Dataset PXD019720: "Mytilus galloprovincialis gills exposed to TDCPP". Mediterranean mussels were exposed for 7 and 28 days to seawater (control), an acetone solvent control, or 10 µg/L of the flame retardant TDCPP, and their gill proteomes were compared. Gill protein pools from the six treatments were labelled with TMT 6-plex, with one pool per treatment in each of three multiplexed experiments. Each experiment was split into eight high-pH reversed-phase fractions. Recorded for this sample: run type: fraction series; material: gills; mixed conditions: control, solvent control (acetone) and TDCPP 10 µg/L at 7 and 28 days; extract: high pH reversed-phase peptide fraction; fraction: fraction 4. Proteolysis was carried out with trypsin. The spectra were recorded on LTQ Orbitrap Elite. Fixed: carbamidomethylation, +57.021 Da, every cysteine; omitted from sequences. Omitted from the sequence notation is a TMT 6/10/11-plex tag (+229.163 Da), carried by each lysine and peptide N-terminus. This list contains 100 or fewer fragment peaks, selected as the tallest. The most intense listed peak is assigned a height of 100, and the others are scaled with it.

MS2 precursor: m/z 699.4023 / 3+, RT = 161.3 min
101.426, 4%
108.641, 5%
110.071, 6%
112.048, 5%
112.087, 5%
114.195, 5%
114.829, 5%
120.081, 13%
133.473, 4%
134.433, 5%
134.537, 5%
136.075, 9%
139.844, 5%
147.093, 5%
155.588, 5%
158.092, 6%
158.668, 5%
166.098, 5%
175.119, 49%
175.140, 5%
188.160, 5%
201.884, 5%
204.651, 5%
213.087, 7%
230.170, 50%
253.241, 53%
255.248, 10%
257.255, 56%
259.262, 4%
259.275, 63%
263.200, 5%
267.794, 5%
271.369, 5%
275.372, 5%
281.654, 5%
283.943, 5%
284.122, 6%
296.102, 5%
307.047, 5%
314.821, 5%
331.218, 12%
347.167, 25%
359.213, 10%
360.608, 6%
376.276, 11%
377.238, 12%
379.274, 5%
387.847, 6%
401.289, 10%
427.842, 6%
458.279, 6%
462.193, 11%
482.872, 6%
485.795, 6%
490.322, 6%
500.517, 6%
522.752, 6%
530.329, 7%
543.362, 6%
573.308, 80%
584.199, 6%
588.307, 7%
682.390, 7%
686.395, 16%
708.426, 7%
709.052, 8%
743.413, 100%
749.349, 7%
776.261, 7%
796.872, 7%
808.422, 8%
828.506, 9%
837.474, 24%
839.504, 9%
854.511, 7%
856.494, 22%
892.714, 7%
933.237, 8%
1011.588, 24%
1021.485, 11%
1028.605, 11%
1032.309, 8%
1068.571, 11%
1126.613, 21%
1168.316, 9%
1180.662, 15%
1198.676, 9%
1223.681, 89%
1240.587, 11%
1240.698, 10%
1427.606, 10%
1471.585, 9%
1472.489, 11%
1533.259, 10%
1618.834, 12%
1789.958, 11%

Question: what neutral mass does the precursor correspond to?
2095.185 Da = 3 × (m/z − 1.00728).

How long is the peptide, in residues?
Length: 17 residues.

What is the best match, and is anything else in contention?
EVDIGIPDATGRLEILR (high)

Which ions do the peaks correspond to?
y1 175.119
y3 401.289
y4 530.329
y9 1028.605
y11 1240.698
b1 359.213
b2 458.279
b3 573.308
b4 686.395
b5 743.413
b6 856.494
b8 1068.571
y1-17 158.092
y7-17 839.504
y9-17 1011.588
y10-17 1126.613
y11-17 1223.681
a1 331.218
a6 828.506
int PDA 284.122
immonium R-17 112.087
tag ion 230.170

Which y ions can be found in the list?
y1, y3, y4, y9 and y11.

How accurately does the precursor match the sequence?
The calculated m/z equals 699.4019; accordingly, the error equals +0.5 ppm.